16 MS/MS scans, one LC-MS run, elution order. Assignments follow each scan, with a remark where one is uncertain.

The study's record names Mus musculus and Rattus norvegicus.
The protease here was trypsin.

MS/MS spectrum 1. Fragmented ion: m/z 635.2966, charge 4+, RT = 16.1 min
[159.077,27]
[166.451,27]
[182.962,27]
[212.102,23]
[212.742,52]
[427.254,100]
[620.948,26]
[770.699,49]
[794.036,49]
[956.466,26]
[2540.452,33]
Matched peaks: 427.254 y7^2+, 794.036 y22^3+, 159.077 b2 +AS, 212.102 b3-18
Hits:
  ASASSSHHSQSSSQNSDPSRPLQR, tentative

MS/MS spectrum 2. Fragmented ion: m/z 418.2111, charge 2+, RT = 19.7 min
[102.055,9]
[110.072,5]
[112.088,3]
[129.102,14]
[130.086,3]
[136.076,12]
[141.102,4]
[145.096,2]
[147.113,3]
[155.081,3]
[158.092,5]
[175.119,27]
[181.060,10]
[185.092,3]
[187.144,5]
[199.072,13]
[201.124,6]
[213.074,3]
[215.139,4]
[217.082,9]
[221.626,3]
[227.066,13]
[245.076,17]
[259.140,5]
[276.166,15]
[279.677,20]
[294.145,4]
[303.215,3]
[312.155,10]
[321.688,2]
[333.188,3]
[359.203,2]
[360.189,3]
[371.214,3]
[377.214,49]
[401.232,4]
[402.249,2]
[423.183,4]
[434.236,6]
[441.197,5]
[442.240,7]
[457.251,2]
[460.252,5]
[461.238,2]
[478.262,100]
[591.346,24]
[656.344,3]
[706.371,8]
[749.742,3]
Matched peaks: 175.119 y1 +R, 276.166 y2 +T, 377.214 y3 +T, 478.262 y4 +T, 591.346 y5 +I, 706.371 y6 +D, 245.076 b2 +ED, 158.092 y1-17, 259.140 y2-17, 359.203 y3-18, 360.189 y3-17, 460.252 y4-18, 461.238 y4-17, 227.066 b2-18, 441.197 b4-18, 102.055 a1, 217.082 a2, 187.144 internal-IT-28, 215.139 internal-IT, 112.088 Imm-R-17
Hits:
  EDITTTR, confident
Modified residues: none
Error: -0.8 ppm
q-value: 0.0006

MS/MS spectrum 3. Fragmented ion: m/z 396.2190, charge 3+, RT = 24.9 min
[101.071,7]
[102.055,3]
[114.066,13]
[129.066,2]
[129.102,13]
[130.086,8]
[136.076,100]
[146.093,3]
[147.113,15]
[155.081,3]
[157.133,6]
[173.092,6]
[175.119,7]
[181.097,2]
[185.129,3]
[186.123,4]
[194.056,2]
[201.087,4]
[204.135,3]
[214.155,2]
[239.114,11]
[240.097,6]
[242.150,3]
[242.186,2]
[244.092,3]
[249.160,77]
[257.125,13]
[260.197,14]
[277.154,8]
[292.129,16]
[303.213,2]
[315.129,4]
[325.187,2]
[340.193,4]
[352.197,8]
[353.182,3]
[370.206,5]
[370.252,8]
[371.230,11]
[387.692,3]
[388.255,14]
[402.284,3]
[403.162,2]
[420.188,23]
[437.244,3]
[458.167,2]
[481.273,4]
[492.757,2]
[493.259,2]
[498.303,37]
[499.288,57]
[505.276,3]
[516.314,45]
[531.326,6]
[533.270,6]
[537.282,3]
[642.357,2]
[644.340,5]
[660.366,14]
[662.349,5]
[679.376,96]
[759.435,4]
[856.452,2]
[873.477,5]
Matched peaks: 175.119 y1 +R, 303.213 y2 +K, 402.284 y3 +V, 531.326 y4 +E, 660.366 y5 +E, 759.435 y6 +V, 873.477 y7 +N, 437.244 y7^2+, 537.282 y9^2+ +AE, 185.129 b2 +IA, 642.357 y5-18, 856.452 y7-17, 492.757 y8-18^2+, 157.133 a2, 102.055 Imm-E, 493.259 y8-18^2+ M+1
Hits:
  IAENVEEVKR, fairly confident
Modified residues: none
Error: -0.2 ppm
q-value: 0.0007

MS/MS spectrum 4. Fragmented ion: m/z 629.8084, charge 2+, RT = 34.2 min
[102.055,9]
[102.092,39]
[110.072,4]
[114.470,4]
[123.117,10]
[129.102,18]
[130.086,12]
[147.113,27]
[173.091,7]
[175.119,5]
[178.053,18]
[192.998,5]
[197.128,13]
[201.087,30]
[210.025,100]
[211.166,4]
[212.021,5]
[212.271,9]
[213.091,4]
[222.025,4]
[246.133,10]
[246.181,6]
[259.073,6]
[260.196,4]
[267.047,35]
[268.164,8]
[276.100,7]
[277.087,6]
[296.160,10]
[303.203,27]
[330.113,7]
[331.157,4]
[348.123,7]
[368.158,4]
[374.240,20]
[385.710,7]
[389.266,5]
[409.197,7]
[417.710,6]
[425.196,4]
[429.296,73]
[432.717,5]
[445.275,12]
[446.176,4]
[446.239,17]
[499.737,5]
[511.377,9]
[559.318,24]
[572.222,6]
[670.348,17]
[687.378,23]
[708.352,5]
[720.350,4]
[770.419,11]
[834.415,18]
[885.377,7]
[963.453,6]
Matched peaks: 147.113 y1 +K, 246.181 y2 +V, 303.203 y3 +G, 374.240 y4 +A, 445.275 y5 +A, 559.318 y6 +N, 687.378 y7 +Q, 834.415 y8 +M[Oxidation], 417.710 y8^2+, 963.453 y9 +E, 296.160 b3 +[Gln->pyro-Glu]-QLA, 885.377 b8, 129.102 y1-18, 130.086 y1-17, 670.348 y7-17, 770.419 y8-64, 385.710 y8-64^2+, 409.197 y8-17^2+, 197.128 a2, 268.164 a3, 330.113 internal-AEM[Oxidation]-18, 348.123 internal-AEM[Oxidation], 102.055 Imm-E
Hits:
  [Gln->pyro-Glu]-QLAEM[Oxidation]QNAAGVK, confident
Modified residues: cyclisation to pyroglutamate on the N-terminus and oxidation on M5
Error: -0.1 ppm
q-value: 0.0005

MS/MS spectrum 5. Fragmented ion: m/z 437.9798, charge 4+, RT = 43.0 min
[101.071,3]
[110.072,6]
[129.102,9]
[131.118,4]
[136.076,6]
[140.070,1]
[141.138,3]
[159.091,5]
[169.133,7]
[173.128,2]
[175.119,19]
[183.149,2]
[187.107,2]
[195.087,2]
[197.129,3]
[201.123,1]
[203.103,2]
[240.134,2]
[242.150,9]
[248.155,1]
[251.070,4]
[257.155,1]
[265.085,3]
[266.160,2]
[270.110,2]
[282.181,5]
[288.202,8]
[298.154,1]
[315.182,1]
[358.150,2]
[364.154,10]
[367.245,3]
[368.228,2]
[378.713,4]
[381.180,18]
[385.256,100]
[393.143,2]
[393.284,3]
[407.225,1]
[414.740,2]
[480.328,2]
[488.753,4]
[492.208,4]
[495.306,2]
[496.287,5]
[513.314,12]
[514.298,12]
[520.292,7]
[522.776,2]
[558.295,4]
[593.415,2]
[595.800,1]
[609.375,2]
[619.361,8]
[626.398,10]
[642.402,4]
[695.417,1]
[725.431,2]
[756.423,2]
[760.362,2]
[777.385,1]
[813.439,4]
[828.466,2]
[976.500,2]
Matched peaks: 175.119 y1 +R, 520.292 y4 +TLM, 619.361 y5 +V, 756.423 y6 +H, 378.713 y6^2+, 813.439 y7 +G, 407.225 y7^2+, 976.500 y8 +Y, 488.753 y8^2+, 595.800 y10^2+ +DV, 203.103 a2, 110.072 Imm-H, 136.076 Imm-Y
Hits:
  TEKTVDVYGHVTLMR, confident
Modified residues: none
Error: -1.5 ppm
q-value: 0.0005

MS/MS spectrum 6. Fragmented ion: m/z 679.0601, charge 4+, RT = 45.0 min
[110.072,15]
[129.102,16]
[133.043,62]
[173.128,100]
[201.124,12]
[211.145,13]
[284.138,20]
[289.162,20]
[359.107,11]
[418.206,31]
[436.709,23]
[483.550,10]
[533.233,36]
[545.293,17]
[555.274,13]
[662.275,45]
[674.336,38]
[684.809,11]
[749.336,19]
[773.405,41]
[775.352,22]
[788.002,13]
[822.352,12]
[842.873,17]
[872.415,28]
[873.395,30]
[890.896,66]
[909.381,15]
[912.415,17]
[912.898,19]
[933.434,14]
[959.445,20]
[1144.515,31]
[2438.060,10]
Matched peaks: 289.162 y2 +NR, 418.206 y3 +E, 533.233 y4 +D, 662.275 y5 +E, 775.352 y6 +L, 872.415 y7 +P, 436.709 y7^2+, 959.445 y8 +S, 1144.515 y10 +GQ, 684.809 y12^2+ +SH, 749.336 y13^2+ +E, 890.896 y15^2+ +PW, 201.124 b2 +SI, 545.293 b5 +DKT, 674.336 b6 +E, 773.405 b7 +V, 933.434 b8 +C[Carbamidomethyl], 912.415 b16-18^2+, 912.898 b16-17^2+, 173.128 a2, 211.145 internal-PL, 284.138 internal-PW, 110.072 Imm-H, 133.043 Imm-C(cam)
Hits:
  SIDKTEVC[Carbamidomethyl]PWESHGQSPLEDENR, confident
Modified residues: carbamidomethylation on C8
Error: +1.0 ppm
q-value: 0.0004
Protein match: Metabotropic glycine receptor (Gpr158, D4A6L0)
Position in protein: 1061-1083
Organism: Rattus norvegicus

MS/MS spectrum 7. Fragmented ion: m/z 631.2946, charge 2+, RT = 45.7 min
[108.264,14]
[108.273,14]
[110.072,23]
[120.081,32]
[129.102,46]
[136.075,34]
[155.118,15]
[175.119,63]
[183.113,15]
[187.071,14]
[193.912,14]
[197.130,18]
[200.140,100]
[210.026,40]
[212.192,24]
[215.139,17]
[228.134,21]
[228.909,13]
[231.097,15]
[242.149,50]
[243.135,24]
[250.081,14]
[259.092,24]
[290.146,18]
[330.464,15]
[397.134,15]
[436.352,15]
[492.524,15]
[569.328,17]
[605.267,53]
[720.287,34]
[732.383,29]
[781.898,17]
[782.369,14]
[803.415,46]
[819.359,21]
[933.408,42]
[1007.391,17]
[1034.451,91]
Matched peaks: 175.119 y1 +R, 290.146 y2 +D, 605.267 y4 +WE, 720.287 y5 +D, 819.359 y6 +V, 933.408 y7 +N, 1034.451 y8 +T, 228.134 b2 +NL, 200.140 a2, 197.130 internal-LT-18, 215.139 internal-LT
Hits:
  NLTNVDWEDR, confident
Modified residues: none
Error: +0.9 ppm
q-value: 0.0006

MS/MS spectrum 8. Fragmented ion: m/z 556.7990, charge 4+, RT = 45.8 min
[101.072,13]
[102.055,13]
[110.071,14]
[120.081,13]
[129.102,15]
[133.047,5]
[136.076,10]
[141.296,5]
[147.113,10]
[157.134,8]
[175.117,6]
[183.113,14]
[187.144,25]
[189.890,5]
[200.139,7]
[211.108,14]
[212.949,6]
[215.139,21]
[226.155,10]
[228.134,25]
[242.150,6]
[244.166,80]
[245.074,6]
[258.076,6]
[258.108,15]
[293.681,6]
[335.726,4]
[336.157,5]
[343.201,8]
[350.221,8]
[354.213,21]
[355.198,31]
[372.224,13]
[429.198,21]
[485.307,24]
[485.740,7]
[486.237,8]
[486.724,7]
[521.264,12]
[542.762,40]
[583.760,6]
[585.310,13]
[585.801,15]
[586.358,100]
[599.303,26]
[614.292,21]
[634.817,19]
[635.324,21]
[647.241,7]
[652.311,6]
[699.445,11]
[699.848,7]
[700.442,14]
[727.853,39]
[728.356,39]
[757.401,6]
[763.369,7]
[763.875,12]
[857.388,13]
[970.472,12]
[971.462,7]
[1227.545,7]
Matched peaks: 147.113 y1 +K, 244.166 y2 +P, 372.224 y3 +Q, 485.307 y4 +I, 586.358 y5 +T, 293.681 y5^2+, 699.445 y6 +I, 350.221 y6^2+, 228.134 b2 +IN, 542.762 b9^2+, 599.303 b10^2+ +I, 634.817 b11^2+ +A, 727.853 b13^2+ +EG, 763.369 b14^2+ +A, 129.102 y1-18, 226.155 y2-18, 354.213 y3-18, 355.198 y3-17, 211.108 b2-17, 200.139 a2, 187.144 internal-IT-28, 215.139 internal-IT, 242.150 internal-IQ, 245.074 internal-ED, 258.108 internal-AEG, 429.198 internal-EDIA, 101.072 Imm-Q, 102.055 Imm-E, 110.071 Imm-H, 635.324 b11^2+ M+1, 728.356 b13^2+ M+1, 763.875 b14^2+ M+1
Hits:
  INPLHQHEDIAEGAITIQPK, confident
Modified residues: none
Error: +0.9 ppm
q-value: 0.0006

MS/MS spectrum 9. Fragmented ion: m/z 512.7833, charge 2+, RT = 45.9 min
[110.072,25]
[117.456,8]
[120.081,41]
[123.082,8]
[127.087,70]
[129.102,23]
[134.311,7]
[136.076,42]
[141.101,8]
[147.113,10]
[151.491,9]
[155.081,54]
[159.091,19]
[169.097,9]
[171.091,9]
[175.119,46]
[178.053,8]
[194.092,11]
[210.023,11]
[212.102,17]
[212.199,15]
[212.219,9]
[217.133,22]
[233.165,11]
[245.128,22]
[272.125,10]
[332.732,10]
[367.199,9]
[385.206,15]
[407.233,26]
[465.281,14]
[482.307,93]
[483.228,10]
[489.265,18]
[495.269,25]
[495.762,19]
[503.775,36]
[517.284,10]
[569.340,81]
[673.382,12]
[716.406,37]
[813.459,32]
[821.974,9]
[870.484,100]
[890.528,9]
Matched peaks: 175.119 y1 +R, 482.307 y4 +PPL, 569.340 y5 +S, 716.406 y6 +F, 813.459 y7 +P, 407.233 y7^2+, 870.484 y8 +G, 155.081 b2 +GP, 212.102 b3 +G, 465.281 y4-17, 194.092 b3-18, 127.087 a2, 503.775 parent-18^2+, 217.133 internal-PF-28, 245.128 internal-PF, 120.081 Imm-F
Hits:
  GPGPFSPPLR, confident
Modified residues: none
Error: +1.8 ppm
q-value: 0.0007

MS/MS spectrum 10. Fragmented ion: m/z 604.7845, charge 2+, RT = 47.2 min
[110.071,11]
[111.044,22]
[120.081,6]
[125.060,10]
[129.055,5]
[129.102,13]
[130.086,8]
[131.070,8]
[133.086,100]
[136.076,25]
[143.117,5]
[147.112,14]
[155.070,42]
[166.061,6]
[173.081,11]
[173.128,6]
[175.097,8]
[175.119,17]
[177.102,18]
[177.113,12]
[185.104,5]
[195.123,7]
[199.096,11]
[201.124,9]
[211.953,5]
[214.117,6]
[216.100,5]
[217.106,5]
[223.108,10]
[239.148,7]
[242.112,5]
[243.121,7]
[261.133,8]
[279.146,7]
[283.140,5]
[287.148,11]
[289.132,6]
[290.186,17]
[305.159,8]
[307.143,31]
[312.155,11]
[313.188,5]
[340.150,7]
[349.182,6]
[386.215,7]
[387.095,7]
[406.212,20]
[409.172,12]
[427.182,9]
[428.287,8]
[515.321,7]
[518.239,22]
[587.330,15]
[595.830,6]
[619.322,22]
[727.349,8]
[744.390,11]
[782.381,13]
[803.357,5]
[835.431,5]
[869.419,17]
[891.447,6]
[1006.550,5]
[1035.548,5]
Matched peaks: 147.112 y1 +K, 307.143 y2 +C[Carbamidomethyl], 406.212 y3 +V, 619.322 y5 +NV, 782.381 y6 +Y, 869.419 y7 +S, 340.150 b3 +[Gln->pyro-Glu]-QDI, 427.182 b4 +S, 803.357 b7 +YNV, 129.102 y1-18, 130.086 y1-17, 289.132 y2-18, 409.172 b4-18, 312.155 a3, 313.188 internal-NVV, 136.076 Imm-Y
Hits:
  [Gln->pyro-Glu]-QDISYNVVC[Carbamidomethyl]K, confident
Modified residues: cyclisation to pyroglutamate on the N-terminus and carbamidomethylation on C9
Error: +0.1 ppm
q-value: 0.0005

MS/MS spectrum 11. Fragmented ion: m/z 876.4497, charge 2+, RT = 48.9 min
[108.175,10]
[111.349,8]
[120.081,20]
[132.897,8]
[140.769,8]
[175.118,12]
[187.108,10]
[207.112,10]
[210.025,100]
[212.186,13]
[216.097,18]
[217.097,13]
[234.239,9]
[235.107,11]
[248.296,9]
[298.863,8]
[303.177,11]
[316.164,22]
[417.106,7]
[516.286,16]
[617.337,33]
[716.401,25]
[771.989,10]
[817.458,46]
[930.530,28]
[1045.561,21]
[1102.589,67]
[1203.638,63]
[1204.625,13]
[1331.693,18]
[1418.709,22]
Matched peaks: 175.118 y1 +R, 303.177 y2 +Q, 516.286 y4 +NV, 617.337 y5 +T, 716.401 y6 +V, 817.458 y7 +T, 930.530 y8 +L, 1045.561 y9 +D, 1102.589 y10 +G, 1203.638 y11 +T, 1331.693 y12 +Q, 1418.709 y13 +S, 235.107 b2 +FS, 217.097 b2-18, 316.164 b3-18, 207.112 a2, 187.108 internal-SV, 216.097 internal-SQ, 120.081 Imm-F
Hits:
  FSVSQTGDLTVTNVQR, confident
Modified residues: none
Error: -0.1 ppm
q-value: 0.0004
Protein match: Roundabout homolog 1 (Robo1, O55005)
Position in protein: 405-420
Organism: Rattus norvegicus

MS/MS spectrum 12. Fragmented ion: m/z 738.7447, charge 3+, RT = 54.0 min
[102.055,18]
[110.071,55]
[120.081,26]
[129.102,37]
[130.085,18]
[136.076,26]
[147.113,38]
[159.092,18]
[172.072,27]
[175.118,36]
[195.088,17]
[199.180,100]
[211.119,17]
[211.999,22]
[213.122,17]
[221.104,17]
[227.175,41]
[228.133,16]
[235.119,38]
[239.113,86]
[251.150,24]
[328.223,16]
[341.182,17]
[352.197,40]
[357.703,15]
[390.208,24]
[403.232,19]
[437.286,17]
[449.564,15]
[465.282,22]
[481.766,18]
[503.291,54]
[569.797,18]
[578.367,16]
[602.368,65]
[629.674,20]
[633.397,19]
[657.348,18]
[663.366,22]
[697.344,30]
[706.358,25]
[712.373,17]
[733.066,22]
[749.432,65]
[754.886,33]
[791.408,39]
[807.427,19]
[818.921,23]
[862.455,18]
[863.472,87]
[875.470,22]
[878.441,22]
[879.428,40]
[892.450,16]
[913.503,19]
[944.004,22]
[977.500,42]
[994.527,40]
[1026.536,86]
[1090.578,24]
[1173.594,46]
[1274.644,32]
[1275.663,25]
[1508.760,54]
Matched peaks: 175.118 y1 +R, 390.208 y3 +TN, 503.291 y4 +L, 602.368 y5 +V, 749.432 y6 +F, 863.472 y7 +N, 1026.536 y8 +Y, 1173.594 y9 +F, 1274.644 y10 +T, 706.358 y11^2+ +H, 1508.760 y12 +P, 754.886 y12^2+, 818.921 y13^2+ +K, 875.470 y14^2+ +L, 944.004 y15^2+ +H, 629.674 y15^3+, 994.527 y16^2+ +T, 227.175 b2 +LI, 328.223 b3 +T, 465.282 b4 +H, 578.367 b5 +L, 697.344 y11-18^2+, 199.180 a2, 437.286 a4, 733.066 parent-17^3+, 211.119 internal-TH-28, 221.104 internal-TH-18, 235.119 internal-PH, 239.113 internal-TH, 251.150 internal-HL, 352.197 internal-ITH, 110.071 Imm-H, 120.081 Imm-F, 136.076 Imm-Y
Hits:
  LITHLKPHTFYNFVLTNR, confident
Modified residues: none
Error: +0.6 ppm
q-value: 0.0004

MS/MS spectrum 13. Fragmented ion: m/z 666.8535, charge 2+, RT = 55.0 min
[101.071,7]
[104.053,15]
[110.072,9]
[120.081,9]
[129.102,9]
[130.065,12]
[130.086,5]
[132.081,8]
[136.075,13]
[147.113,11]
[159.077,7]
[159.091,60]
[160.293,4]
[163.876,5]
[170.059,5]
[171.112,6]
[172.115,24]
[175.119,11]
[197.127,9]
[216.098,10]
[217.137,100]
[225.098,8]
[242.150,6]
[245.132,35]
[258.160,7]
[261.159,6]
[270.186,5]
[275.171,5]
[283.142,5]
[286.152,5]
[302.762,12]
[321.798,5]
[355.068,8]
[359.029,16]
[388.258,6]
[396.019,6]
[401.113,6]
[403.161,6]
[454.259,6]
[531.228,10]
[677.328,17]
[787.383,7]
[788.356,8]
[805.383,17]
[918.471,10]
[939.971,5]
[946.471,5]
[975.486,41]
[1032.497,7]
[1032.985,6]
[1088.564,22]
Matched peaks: 147.113 y1 +K, 275.171 y2 +Q, 388.258 y3 +L, 677.328 y5 +C[Carbamidomethyl]E, 805.383 y6 +Q, 918.471 y7 +I, 975.486 y8 +G, 245.132 b2 +MI, 129.102 y1-18, 130.086 y1-17, 787.383 y6-18, 788.356 y6-17, 217.137 a2, 171.112 internal-LG, 242.150 internal-IQ, 403.161 internal-C[Carbamidomethyl]EL, 101.071 Imm-Q, 104.053 Imm-M
Hits:
  MILGIQC[Carbamidomethyl]ELQK, confident
Modified residues: carbamidomethylation on C7
Error: -1.3 ppm
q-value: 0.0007

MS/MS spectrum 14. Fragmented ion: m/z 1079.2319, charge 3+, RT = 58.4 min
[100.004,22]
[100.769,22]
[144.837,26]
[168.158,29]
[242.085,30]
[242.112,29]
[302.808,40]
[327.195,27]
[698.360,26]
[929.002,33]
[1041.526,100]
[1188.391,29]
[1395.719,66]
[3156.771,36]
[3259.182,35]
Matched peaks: 1041.526 y11, 1395.719 y15, 698.360 y15^2+, 929.002 y20^2+, 242.112 internal-PSG
Hits:
  LNNLSPASHLASSSPPPGLPSGLPSGLPSGSPSR, tentative

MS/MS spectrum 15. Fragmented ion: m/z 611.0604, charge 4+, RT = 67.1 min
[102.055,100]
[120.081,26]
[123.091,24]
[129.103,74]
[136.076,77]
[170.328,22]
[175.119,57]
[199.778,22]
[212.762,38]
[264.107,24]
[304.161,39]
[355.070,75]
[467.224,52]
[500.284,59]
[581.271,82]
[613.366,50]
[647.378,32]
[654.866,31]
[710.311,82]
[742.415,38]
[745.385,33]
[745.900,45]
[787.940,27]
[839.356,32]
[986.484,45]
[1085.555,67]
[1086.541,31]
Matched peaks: 175.119 y1 +R, 304.161 y2 +E, 467.224 y3 +Y, 581.271 y4 +N, 710.311 y5 +E, 839.356 y6 +E, 500.284 b4, 613.366 b5 +L, 742.415 b6 +E, 986.484 b8 +ED, 1085.555 b9 +V, 745.385 b12^2+ +KIY, 654.866 b11-18^2+, 102.055 Imm-E, 136.076 Imm-Y
Hits:
  TRLELEEDVKIYLEENYER, confident
Modified residues: none
Error: +0.1 ppm
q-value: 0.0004

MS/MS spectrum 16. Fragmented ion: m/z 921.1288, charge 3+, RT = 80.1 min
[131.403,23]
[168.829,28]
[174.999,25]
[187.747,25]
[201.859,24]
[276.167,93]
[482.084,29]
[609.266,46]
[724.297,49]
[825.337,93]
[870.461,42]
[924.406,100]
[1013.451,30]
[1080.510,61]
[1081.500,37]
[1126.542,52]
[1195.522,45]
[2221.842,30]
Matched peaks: 276.167 y2 +TR, 609.266 y5 +MSD, 724.297 y6 +D, 825.337 y7 +T, 924.406 y8 +V, 1080.510 y10 +GV, 1195.522 y11 +D, 1013.451 b9, 1126.542 b10 +L
Hits:
  TGEASQYYILLILTDGVVTDMSDTR, fairly confident
Modified residues: none
Error: +4.3 ppm
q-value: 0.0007